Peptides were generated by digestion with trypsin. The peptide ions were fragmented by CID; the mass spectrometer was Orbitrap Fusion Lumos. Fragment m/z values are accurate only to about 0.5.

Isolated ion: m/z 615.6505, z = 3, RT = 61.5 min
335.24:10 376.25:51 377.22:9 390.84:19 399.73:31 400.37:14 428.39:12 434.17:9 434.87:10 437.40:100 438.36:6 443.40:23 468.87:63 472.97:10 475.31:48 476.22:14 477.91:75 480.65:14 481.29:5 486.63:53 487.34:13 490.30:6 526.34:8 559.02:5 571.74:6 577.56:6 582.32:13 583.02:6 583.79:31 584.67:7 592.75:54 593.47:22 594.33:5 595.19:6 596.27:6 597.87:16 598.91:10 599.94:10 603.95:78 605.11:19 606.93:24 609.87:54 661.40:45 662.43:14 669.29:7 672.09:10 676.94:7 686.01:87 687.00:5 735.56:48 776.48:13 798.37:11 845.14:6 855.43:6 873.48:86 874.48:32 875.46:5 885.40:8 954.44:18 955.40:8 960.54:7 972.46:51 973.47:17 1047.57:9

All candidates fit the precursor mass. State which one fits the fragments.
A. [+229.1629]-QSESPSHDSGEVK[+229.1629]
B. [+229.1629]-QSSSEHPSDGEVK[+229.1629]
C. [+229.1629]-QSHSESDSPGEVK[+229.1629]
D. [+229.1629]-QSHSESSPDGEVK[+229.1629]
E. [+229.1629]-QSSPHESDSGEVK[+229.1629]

Best fit: D
Match counts for b and y ions: 8 for A, 12 for B, 18 for C, 22 for D and 7 for E.

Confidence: 99%
Peak assignments:
b4^2+	335.24
y1	376.25
y1 isotope	377.22
b5^2+	399.73
y6-18^2+	428.39
b6-18^2+	434.17
y6^2+	437.40
b6^2+	443.40
y2	475.31
y2 isotope	476.22
b7-18^2+	477.91
y7^2+	480.65
b7^2+	486.63
b8-18^2+	526.34
b3	582.32
b9-18^2+	583.79
b9^2+	592.75
precursor-18^3+	609.87
y4	661.40
y4 isotope	662.43
b4	669.29
b11-18^2+	676.94
b11^2+	686.01
b12^2+	735.56
y5	776.48
b5	798.37
y6-18	855.43
y6	873.48
y6 isotope	874.48
b6	885.40
b7-18	954.44
y7	960.54
b7	972.46
b7 isotope	973.47
y8	1047.57